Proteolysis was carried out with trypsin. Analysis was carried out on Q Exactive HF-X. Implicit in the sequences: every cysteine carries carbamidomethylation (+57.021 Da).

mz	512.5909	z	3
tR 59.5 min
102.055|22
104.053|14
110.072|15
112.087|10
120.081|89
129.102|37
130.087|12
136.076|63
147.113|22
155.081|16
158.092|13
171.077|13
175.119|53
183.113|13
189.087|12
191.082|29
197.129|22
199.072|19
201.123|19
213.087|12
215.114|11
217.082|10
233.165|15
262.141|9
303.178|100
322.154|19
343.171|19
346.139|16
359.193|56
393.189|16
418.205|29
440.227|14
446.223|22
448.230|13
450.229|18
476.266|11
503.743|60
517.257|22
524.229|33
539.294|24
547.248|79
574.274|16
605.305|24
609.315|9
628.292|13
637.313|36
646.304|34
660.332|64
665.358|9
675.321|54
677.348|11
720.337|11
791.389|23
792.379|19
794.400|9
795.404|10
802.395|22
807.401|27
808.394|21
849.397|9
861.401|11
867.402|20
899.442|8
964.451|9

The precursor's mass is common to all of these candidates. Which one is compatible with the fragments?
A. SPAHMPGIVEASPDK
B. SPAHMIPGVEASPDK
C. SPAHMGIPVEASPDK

SPAHMIPGVEASPDK, listed as B. The b and y ions that match come to 9 for A, 13 for B and 9 for C.

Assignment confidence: very strong, 99%
Ion assignments: y1 +K = 147.113, y2 +D = 262.141, y3 +P = 359.193, y4 +S = 446.223, y5 +A = 517.257, y6 +E = 646.304, y8 +GV = 802.395, y9 +P = 899.442, y9++ = 450.229, b4 = 393.189, b5 +M = 524.229, b6 +I = 637.313, b8 +PG = 791.389, y1-H2O = 129.102, y1-NH3 = 130.087, y6-H2O = 628.292, a6 = 609.315, Imm-E = 102.055, Imm-M = 104.053, Imm-H = 110.072